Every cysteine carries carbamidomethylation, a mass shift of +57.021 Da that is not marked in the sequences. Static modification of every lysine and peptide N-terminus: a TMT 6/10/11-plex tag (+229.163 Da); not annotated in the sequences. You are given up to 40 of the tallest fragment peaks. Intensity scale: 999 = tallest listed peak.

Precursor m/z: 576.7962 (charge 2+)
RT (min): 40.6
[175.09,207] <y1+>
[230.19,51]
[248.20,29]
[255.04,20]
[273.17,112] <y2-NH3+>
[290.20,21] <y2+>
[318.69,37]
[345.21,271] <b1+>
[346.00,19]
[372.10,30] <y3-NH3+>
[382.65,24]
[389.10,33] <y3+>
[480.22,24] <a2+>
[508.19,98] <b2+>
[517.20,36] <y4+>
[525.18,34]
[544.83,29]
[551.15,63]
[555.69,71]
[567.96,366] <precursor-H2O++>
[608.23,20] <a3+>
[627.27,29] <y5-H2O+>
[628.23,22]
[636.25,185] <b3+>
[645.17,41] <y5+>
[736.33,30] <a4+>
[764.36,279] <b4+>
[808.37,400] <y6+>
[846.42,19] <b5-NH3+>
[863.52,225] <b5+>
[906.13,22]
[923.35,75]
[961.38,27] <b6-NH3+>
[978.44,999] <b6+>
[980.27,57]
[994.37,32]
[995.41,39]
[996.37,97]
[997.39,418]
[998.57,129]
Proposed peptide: DYQQVDR, probability 99%
Modified residues: only the fixed ones
Chemical formula: C46[13C]4H78N13[15N]O17
Monoisotopic mass: 1151.5774 Da
Error: +0.4 ppm
Explained intensity: 73%
Cleavages seen: 6 of 6
Protein: T-complex protein 1 subunit delta (PAPYR_8727, A0ABQ8UA52)
Neutral mass: 1151.578 Da
Residues the ladder does not order: none

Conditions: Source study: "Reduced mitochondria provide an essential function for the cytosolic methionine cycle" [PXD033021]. Species: Paratrimastix pyriformis. Experimental condition: material: cells; tmt channels: differential centrifugation subcellular fractions (LOPIT). Cleaved with trypsin. The measurements used Orbitrap Fusion as the mass spectrometer and CID for fragmentation. The fragment scans are low resolution (about ±0.5 m/z).